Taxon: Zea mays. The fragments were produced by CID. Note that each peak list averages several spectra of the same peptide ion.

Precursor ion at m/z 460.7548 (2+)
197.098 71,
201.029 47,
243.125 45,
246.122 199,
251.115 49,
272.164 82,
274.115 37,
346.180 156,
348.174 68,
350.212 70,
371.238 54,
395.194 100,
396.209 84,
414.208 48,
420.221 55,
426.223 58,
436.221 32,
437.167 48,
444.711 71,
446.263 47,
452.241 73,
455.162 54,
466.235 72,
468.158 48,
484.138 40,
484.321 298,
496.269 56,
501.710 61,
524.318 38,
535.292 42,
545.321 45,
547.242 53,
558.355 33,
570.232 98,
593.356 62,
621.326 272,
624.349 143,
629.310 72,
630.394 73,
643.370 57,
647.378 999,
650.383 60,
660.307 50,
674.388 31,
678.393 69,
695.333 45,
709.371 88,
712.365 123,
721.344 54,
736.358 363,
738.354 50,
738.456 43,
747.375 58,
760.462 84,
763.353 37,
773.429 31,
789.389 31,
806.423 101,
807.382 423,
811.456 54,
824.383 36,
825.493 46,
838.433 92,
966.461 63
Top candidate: C[Carbamidomethyl]IYLVPR
Certainty: 99%
Not ruled out: -
Calculated monoisotopic mass: 919.4950 Da | Stretches of unproven order: P6-R7
Labelled peaks: y(2) 272.164 | y(3) 371.238 | y(4) 484.321 | y(5) 647.378 | y(6) 760.462 | b(2) 274.115 | b(3) 437.167 | a(2) 246.122 | precursor-NH3++ 452.241